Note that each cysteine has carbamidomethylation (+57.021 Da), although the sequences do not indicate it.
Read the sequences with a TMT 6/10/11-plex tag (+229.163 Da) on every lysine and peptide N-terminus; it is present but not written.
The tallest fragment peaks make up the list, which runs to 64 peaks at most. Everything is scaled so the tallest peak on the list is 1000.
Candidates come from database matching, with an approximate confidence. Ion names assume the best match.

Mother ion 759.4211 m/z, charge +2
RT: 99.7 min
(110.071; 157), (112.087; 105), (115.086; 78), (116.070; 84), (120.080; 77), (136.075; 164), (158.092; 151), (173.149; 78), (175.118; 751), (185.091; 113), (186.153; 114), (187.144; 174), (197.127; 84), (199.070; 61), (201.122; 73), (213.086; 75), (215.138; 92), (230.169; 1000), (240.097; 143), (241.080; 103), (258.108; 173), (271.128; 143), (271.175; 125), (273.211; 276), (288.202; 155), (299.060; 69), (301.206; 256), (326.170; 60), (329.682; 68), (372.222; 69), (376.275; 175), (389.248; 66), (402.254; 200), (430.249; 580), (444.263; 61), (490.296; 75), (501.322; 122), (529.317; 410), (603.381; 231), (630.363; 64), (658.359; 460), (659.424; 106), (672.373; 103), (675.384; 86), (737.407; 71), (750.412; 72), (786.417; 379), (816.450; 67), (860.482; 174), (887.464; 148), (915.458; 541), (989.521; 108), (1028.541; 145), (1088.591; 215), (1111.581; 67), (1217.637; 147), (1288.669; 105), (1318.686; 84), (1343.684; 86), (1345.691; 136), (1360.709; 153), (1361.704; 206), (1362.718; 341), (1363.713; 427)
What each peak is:
175.118,y1
288.202,y2
389.248,y3
490.296,y4
603.381,y5
860.482,y7
989.521,y8
1088.591,y9
1217.637,y10
301.206,b1
430.249,b2
529.317,b3
658.359,b4
786.417,b5
915.458,b6
1028.541,b7
158.092,y1-17
271.175,y2-17
372.222,y3-17
1111.581,b8-18
273.211,a1
402.254,a2
501.322,a3
630.363,a4
887.464,a6
750.412,p-18^2+
187.144,internal-LT-28
197.127,internal-LT-18
215.138,internal-LT
240.097,internal-EQ-18
258.108,internal-EQ
112.087,imm. R-17
230.169,cleaved tag
Putative peptide: AQ[Deamidated]VEQELTTLR (firm, 99%)
Mods: deamidation on Q2
Molecular formula: C62[13C]4H113N16[15N]O23
Mass error: -1.5 ppm
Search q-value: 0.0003
Source protein: Plectin (PLEC, Q15149)
Protein positions: 2319-2329
Neutral mass: 1516.828 Da
Residues the ladder does not order: none

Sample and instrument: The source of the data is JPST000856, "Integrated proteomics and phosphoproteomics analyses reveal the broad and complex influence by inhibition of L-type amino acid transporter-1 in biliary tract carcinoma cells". Origin (species): Homo sapiens. Proteins were digested with trypsin. Tandem mass spectra were obtained on Q Exactive.